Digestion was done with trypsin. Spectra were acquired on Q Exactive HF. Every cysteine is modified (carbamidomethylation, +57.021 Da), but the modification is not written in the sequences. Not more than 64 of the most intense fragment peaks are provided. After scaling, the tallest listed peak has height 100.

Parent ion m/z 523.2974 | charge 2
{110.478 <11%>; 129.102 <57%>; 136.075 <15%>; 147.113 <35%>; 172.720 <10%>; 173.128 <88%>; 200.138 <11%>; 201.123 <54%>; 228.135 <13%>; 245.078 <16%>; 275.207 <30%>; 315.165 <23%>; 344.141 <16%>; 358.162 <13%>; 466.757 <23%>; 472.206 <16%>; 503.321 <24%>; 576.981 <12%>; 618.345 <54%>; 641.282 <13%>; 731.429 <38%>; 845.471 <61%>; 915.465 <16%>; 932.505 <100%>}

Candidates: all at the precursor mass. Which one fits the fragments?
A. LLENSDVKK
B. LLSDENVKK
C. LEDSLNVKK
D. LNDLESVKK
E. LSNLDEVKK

Final answer: E, LSNLDEVKK.

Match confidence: high
Annotated peaks: 147.11 = y1 +K, 275.21 = y2 +K, 503.32 = y4 +EV, 618.35 = y5 +D, 731.43 = y6 +L, 845.47 = y7 +N, 932.51 = y8 +S, 466.76 = y8++, 201.12 = b2 +LS, 315.17 = b3 +N, 129.10 = y1-H2O, 173.13 = a2, 200.14 = int(NL-CO), 228.14 = int(NL), 245.08 = int(DE), 358.16 = int(LDE), 472.21 = int(NLDE)